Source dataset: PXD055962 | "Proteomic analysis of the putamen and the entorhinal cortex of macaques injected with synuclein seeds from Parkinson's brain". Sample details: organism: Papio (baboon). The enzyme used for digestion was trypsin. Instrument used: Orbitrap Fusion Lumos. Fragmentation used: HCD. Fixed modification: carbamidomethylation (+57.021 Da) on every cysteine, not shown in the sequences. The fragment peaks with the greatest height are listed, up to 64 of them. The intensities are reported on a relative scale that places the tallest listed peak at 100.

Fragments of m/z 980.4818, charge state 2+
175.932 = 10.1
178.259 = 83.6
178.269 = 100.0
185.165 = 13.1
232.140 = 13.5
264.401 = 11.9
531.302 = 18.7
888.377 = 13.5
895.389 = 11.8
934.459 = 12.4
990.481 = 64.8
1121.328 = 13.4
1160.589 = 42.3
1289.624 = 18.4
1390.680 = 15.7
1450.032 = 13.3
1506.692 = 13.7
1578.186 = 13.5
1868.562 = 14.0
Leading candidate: LVNQDTEGIGEICLWGR
ID confidence: 0.90
Modifications: only the fixed ones | Molecular formula: C84H134N24O28S | Calculated monoisotopic mass: 1958.9520 Da | Precursor mass error: -1.5 ppm | Backbone bonds with an ion: 6 of 16 | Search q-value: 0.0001 | Source protein: Long-chain-fatty-acid--CoA ligase ACSBG1 (ACSBG1, A0A8I5R9E9) | Location: 542-558 | Measured neutral mass: 1958.949 Da | Residues the ladder does not order: L1-D5, G8-I9, G10-C13, L14-W15, G16-R17
Peak assignments:
m/z 990.481: y8
m/z 1160.589: y10
m/z 531.302: y4
m/z 1289.624: y11
m/z 1390.680: y12
m/z 232.140: y2
m/z 185.165: a2